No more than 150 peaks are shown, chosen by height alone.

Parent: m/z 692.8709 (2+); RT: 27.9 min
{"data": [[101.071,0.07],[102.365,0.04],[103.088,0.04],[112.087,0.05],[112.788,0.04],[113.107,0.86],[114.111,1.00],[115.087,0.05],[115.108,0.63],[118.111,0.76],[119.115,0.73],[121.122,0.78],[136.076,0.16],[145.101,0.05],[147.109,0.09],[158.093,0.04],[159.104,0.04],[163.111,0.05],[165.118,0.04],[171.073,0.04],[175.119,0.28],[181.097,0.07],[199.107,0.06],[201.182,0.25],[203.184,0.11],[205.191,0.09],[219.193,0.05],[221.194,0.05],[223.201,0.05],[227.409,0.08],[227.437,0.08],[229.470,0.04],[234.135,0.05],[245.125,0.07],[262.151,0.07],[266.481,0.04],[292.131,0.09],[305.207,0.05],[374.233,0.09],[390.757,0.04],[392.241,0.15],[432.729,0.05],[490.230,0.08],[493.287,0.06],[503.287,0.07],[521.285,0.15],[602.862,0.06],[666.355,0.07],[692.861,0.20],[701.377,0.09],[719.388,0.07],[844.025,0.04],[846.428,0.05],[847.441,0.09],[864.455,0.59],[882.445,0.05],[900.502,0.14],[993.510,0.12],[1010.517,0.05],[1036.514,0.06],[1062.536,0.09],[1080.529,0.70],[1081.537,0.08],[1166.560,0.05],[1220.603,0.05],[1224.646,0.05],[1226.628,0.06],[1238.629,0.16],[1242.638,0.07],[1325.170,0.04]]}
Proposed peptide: [+304.2054]-SEPTYQLSR
Confidence: 99%
Modifications: an iTRAQ 8-plex tag on the N-terminus; Monoisotopic mass: 1383.7301 Da; Explained intensity: 66%; Observed mass: 1383.727 Da
Assignments:
114.111,reporter
113.107,reporter
121.122,reporter
118.111,reporter
119.115,reporter
115.108,reporter
864.455,y7
175.119,y1
136.076,immonium Y
521.285,b2
392.241,b1
993.510,y8
701.377,b4-H2O
847.441,y7-NH3
490.230,int PTYQ
666.355,y5
719.388,b4
245.125,y2-NH3
101.071,immonium Q
262.151,y2
503.287,y4
493.287,a2
1010.517,b6
882.445,b5
112.087,immonium R-NH3
432.729,y7(2+)
158.093,y1-NH3

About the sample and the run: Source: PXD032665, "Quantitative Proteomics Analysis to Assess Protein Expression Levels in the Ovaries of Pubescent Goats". The sample was prepared from Capra hircus. Digestion protease: trypsin. Run on Q Exactive HF.